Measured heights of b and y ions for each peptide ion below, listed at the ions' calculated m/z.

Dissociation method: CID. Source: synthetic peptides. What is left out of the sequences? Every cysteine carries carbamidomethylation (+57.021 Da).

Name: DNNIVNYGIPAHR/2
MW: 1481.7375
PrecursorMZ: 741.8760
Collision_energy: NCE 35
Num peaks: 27
230.077 59 b2+
312.178 44 y2+
344.120 96 b3+
383.215 36 y3+
407.222 11 y7++
457.204 124 b4+
464.243 30 y8++
480.268 999 y4+
556.273 71 b5+
570.320 65 y10++
593.352 121 y5+
627.341 165 y11++
650.373 365 y6+
670.315 117 b6+
684.363 714 y12++
813.437 258 y7+
833.379 121 b7+
890.400 53 b8+
927.480 432 y8+
1003.484 157 b9+
1026.548 477 y9+
1100.537 9 b10+
1139.632 42 y10+
1171.574 11 b11+
1253.675 7 y11+
1308.633 90 b12+
1367.718 1 y12+

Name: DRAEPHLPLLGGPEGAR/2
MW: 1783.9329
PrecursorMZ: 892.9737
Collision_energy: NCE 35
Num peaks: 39
272.135 25 b2+
303.178 40 y3+
343.172 21 b3+
432.220 8 y4+
435.246 5 y9++
472.215 131 b4+
515.277 16 b9++
529.273 16 y5+
540.314 16 y11++
569.268 4 b5+
571.819 2 b10++
586.294 17 y6+
600.330 8 b11++
643.316 34 y7+
657.370 55 y13++
677.367 5 b13++
706.327 48 b6+
741.889 13 b14++
756.400 41 y8+
757.410 37 y15++
770.399 30 b15++
819.411 137 b7+
835.460 999 y16++
869.484 42 y9+
916.464 10 b8+
966.537 196 y10+
1029.548 14 b9+
1079.621 51 y11+
1142.632 32 b10+
1199.653 21 b11+
1216.680 13 y12+
1256.675 25 b12+
1313.732 280 y13+
1353.727 9 b13+
1442.775 21 y14+
1482.770 75 b14+
1513.812 38 y15+
1539.791 13 b15+
1610.828 33 b16+

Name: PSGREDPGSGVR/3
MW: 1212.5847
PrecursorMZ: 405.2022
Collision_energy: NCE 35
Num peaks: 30
137.597 1 y2++
175.119 20 y1+
185.092 15 b2+
199.611 3 b4++
209.624 1 y4++
238.135 1 y5++
242.114 1 b3+
264.132 9 b5++
274.187 3 y2+
286.661 108 y6++
321.646 999 b6++
331.209 14 y3+
344.175 2 y7++
370.172 6 b7++
398.215 9 b4+
418.241 22 y4+
442.199 7 b9++
470.710 5 b10++
475.262 31 y5+
486.746 4 y9++
515.257 110 y10++
520.244 5 b11++
527.257 9 b5+
558.773 261 y11++
572.315 471 y6+
642.284 62 b6+
687.342 2 y7+
796.358 2 b8+
816.385 1 y8+
940.412 1 b10+